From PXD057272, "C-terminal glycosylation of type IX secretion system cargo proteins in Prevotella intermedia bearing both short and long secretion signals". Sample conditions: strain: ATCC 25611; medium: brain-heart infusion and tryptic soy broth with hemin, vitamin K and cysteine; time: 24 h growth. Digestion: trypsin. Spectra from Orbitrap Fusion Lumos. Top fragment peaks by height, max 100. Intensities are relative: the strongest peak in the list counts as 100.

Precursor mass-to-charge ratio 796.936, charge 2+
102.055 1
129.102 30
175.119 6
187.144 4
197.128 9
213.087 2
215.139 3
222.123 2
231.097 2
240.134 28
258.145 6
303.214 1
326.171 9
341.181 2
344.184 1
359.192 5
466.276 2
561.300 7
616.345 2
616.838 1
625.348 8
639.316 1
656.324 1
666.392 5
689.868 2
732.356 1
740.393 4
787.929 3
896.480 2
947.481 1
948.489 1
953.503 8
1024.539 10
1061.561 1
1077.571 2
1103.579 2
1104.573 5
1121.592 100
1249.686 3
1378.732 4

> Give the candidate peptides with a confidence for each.
ITEKPAGTETVYKR, 99%

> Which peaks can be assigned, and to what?
E immonium (102.055), y1 (175.119), a2 (187.144), b2-H2O (197.128), int. TE-H2O (213.087), b2 (215.139), int. TE (231.097), int. EK-H2O (240.134), int. EK (258.145), y2 (303.214), b3-H2O (326.171), int. TEK-H2O (341.181), b3 (344.184), int. TEK (359.192), y3 (466.276), y10++ (561.300), y11-H2O++ (616.345), y11-NH3++ (616.838), y11++ (625.348), y5 (666.392), y12++ (689.868), y13++ (740.393), parent-H2O++ (787.929), y7 (896.480), y8 (953.503), y9 (1024.539), y10-H2O (1103.579), y10-NH3 (1104.573), y10 (1121.592), y11 (1249.686), y12 (1378.732)

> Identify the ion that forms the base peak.
Identity of m/z 1121.592: y10 - the last 10 residues (PAGTETVYKR), charge 1+.

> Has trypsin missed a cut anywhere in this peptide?
1 (after K13).